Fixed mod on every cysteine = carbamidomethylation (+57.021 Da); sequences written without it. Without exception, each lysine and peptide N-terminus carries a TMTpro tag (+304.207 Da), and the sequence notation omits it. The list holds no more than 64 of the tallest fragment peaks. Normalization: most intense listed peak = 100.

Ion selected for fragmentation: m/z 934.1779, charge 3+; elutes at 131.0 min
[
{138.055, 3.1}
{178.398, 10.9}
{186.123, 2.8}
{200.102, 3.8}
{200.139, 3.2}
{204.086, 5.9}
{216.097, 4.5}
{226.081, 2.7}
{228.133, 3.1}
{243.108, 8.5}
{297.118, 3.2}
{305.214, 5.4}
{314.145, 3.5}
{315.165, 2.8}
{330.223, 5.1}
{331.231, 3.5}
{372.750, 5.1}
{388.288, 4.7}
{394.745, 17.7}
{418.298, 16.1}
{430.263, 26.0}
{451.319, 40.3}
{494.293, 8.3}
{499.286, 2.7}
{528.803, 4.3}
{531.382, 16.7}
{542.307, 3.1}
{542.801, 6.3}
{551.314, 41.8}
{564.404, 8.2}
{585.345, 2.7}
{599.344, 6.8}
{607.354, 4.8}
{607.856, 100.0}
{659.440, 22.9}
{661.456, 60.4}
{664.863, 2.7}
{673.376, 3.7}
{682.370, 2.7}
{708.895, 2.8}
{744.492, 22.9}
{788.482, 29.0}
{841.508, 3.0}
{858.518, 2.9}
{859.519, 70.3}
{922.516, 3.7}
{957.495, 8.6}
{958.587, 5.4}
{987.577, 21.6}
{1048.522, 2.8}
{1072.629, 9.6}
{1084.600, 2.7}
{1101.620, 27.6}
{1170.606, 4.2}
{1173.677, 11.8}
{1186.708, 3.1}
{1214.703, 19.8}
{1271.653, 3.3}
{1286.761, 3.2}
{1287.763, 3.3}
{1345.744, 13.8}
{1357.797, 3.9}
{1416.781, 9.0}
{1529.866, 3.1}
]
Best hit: ILQEAQNLMALTNVDT[Phospho]PLK - very strong, 99%
Modified residues: phosphorylation on T16; Calculated mass: 2799.5103 Da; Precursor mass error: +0.6 ppm; Cleavages seen: 16 of 18; From protein: Cell division cycle 5-like protein (CDC5L, Q99459); Residues: 362-380; Organism: Homo sapiens; Residues whose order the peaks leave open: N13-V14, D15-T16
Peaks accounted for:
int AQ	200.10
int NL-CO	200.14
int TN	216.10
int NL	228.13
int QN	243.11
cleaved tag	305.21
int AQN	314.15
int TNV	315.17
y3++	331.23
y4-H3PO4++	372.75
b1	418.30
y5-H3PO4++	430.26
y1	451.32
b2	531.38
y2	564.40
b3	659.44
y3	661.46
y4-H3PO4	744.49
b4	788.48
b5-H2O	841.51
b5	859.52
y14-H3PO4++	922.52
y5	957.50
y6-H3PO4	958.59
b6	987.58
y7-H3PO4	1072.63
b7-NH3	1084.60
b7	1101.62
y7	1170.61
y8-H3PO4	1173.68
a8	1186.71
b8	1214.70
y8	1271.65
y9-H3PO4	1286.76
y9-H3PO4 13C	1287.76
b9	1345.74
y10-H3PO4	1357.80
b10	1416.78
b11	1529.87

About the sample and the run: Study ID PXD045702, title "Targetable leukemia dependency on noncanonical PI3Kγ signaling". Sample organism: Homo sapiens. Recorded for this sample: extract: phosphopeptide enrichment (Fe-NTA). Digestion of the proteins employed trypsin. Instrument: Orbitrap Fusion Lumos, HCD.